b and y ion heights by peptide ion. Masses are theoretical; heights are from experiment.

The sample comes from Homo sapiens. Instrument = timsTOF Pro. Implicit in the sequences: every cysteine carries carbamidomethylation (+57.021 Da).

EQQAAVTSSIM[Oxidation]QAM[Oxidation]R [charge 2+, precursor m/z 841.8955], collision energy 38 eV
258.108 100 b2
386.167 67 b3
393.191 65 y3
521.250 65 y4
528.241 10 b5
627.310 70 b6
668.285 44 y5
728.357 12 b7
781.370 29 y6
815.389 44 b8
868.402 70 y7
902.421 42 b9
955.434 48 y8
1056.481 39 y9
1155.550 60 y10
1226.587 11 y11

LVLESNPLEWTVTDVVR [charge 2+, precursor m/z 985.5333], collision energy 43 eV
326.244 76 b3
455.286 29 b4
589.330 15 y5
688.399 49 y6
789.446 100 y7
975.526 72 y8
995.541 31 b9
1314.705 50 y11

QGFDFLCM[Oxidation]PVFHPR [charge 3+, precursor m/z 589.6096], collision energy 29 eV
272.172 100 y2
556.299 39 y4
595.251 17 b5
655.367 29 y5
752.420 82 y6

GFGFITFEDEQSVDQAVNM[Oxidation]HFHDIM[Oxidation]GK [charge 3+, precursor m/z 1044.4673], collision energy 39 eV
205.097 6 b2
262.119 33 b3
409.187 55 b4
464.254 34 y4
500.737 31 y8^2
522.271 76 b5
574.255 25 y9^2
579.281 25 y5
623.319 100 b6
631.276 24 y10^2
680.810 64 y11^2
716.329 18 y12^2
716.340 24 y6
770.387 58 b7
780.358 34 y13^2
837.872 33 y14^2
863.408 34 y7
887.406 46 y15^2
899.430 25 b8
930.922 29 y16^2
994.951 33 y17^2
1014.457 47 b9
1059.473 53 y18^2
1116.986 38 y19^2
1143.499 21 b10
1181.507 23 y20^2
1255.042 61 y21^2
1277.061 33 b22^2
1305.565 30 y22^2
1334.574 29 b23^2
1362.107 37 y23^2

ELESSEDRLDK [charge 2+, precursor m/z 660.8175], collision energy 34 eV
243.134 47 b2
372.177 57 b3
459.209 23 b4
531.325 26 y4
646.352 52 y5
775.394 13 y6
790.310 23 b7
862.427 100 y7
949.458 72 y8
1059.495 26 b9
1078.501 33 y9

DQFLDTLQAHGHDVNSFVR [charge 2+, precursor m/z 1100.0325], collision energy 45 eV
391.161 63 b3
421.256 85 y3
504.245 65 b4
508.288 84 y4
622.331 51 y5
720.320 100 b6
721.399 64 y6
836.426 51 y7
1030.506 32 y9
1032.500 31 b9
1167.565 33 y10
1238.603 32 y11

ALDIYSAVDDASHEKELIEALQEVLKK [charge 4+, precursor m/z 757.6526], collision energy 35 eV
275.208 79 y2
300.155 92 b3
388.292 65 y3
413.239 100 b4
487.360 63 y4
529.316 89 y9^2
576.303 67 b5
616.403 37 y5
706.922 63 y12^2
734.372 62 b7
744.461 42 y6
857.545 52 y7
904.020 93 y15^2
928.583 65 y8
947.536 62 y16^2
948.467 99 b9
983.054 58 y17^2
1040.568 63 y18^2
1057.625 48 y9
1063.494 81 b10
1098.081 52 y19^2
1147.616 31 y20^2
1170.709 25 y10
1183.134 96 y21^2
1226.650 60 y22^2
1308.182 55 y23^2

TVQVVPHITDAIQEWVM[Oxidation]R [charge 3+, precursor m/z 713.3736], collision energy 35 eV
304.155 94 y4^2
322.154 71 y2
329.182 100 b3
421.223 99 y3
428.250 77 b4
527.319 81 b5
545.798 79 b10^2
581.317 81 b11^2
607.302 73 y4
624.372 78 b6
701.888 73 b13^2
736.345 99 y5
757.875 30 y12^2
761.430 58 b7
766.409 56 b14^2
806.401 62 y13^2
855.935 91 y14^2
864.403 73 y6
874.515 53 b8
905.469 68 y15^2
969.499 40 y16^2
977.487 13 y7
1048.524 36 y8
1161.626 56 b11
1163.551 18 y9
1264.599 64 y10
1274.710 34 b12
1377.683 84 y11

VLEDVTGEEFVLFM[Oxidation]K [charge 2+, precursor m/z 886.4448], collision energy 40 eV
213.160 24 b2
294.148 70 y2
342.202 51 b3
441.217 53 y3
457.229 100 b4
554.301 94 y4
556.298 71 b5
653.369 75 y5
657.345 66 b6
714.367 47 b7
800.438 10 y6
843.409 29 b8
929.480 45 y7
972.452 70 b9
1058.523 41 y8
1115.544 24 y9
1119.521 10 b10
1216.592 41 y10
1218.589 29 b11
1315.660 40 y11
1430.687 28 y12
1559.730 10 y13

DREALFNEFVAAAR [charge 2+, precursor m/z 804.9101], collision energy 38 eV
272.135 53 b2
401.178 69 b3
487.299 85 y5
585.299 100 b5
634.367 71 y6
732.367 82 b6
846.410 86 b7
975.453 54 b8
1122.521 36 b9
1137.605 36 y10
1208.642 96 y11
1337.685 33 y12
1363.664 14 b12
1434.701 33 b13

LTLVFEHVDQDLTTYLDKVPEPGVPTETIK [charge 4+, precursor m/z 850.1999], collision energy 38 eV
215.139 23 b2
328.223 34 b3
344.697 72 y6^2
361.245 28 y3
427.292 65 b4
471.269 85 y9^2
574.360 23 b5
584.316 33 y11^2
591.335 66 y5
633.851 64 y12^2
649.325 32 b11^2
688.388 100 y6
697.898 53 y13^2
705.867 51 b12^2
755.412 36 y14^2
756.391 44 b13^2
787.456 8 y7
806.914 30 b14^2
811.954 36 y15^2
840.461 35 b7
844.477 58 y8
888.446 21 b15^2
893.485 60 y16^2
939.530 7 b8
941.530 98 y9
944.009 54 y17^2
944.988 36 b16^2
994.533 38 y18^2
1051.075 34 y19^2
1054.557 38 b9
1066.549 65 b18^2
1070.573 15 y10
1108.589 67 y20^2
1116.083 7 b19^2
1167.626 34 y11
1182.615 16 b10
1229.131 62 b21^2
1230.131 38 y22^2
1266.694 14 y12
1297.642 40 b11
1306.168 43 b23^2
1355.702 25 b24^2
1394.789 16 y13
1410.726 33 b12
1412.716 16 y25^2
1511.774 27 b13

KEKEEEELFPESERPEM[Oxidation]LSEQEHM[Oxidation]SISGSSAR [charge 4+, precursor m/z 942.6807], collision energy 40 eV
333.188 62 y3
386.240 71 b3
420.220 47 y4
451.709 55 b7^2
477.242 76 y5
508.251 54 b8^2
515.282 73 b4
524.746 63 y10^2
564.274 63 y6
630.311 28 b10^2
644.325 42 b5
653.296 100 y12^2
677.358 53 y7
694.833 73 b11^2
761.334 76 y14^2
764.390 24 y8
911.425 72 y9
1015.494 64 b8
1167.544 55 b19^2
1232.065 42 b20^2
1303.577 40 y23^2